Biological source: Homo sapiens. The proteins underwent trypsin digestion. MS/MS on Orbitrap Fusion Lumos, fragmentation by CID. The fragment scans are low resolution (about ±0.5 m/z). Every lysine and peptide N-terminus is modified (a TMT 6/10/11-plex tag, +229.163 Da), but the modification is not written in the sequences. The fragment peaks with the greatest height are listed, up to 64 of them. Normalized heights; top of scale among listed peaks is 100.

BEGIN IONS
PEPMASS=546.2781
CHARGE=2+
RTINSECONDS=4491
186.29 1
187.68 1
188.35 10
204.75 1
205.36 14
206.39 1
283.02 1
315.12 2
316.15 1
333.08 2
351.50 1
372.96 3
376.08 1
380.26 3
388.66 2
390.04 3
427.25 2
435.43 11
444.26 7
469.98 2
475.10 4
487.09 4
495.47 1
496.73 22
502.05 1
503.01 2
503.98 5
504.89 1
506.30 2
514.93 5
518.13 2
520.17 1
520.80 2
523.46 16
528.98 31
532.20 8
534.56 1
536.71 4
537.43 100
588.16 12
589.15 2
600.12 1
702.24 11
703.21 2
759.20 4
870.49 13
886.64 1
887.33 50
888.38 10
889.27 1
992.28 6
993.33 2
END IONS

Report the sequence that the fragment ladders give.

For precursor m/z 546.2781 and charge 2+: neutral mass 1090.542 Da.

b-ion ladder, read starting at the N-terminus, from a single proton (1.007):
b2 475.10: +474.09 = a gap that fits M + N, after taking off the terminal +229.16 (order open)
b3 588.16: +113.06 = L/I
b4 702.24: +114.08 = N
b5 759.20: +56.96 = G
b6 887.33: +128.13 = Q
The last b ion falls 186.21 short of MH+ minus water, which corresponds to W

Reading, N- to C-terminus: {474.09}LNGQW (unresolved stretches are given as masses). Any L could be I.

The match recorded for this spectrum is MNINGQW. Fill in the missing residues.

474.09: (tmt)-MN, 474.246 by calculation
Calculated mass 1090.543 Da; observed 1090.542 Da.

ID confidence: confident
Fragment annotation: 372.96 is y(3)-NH3, 390.04 is y(3), 475.10 is b(2), 487.09 is y(4)-NH3, 503.98 is y(4), 504.89 is y(4) isotope, 537.43 is precursor-H2O^2+, 588.16 is b(3), 589.15 is b(3) isotope, 702.24 is b(4), 703.21 is b(4) isotope, 759.20 is b(5), 887.33 is b(6), 888.38 is b(6) isotope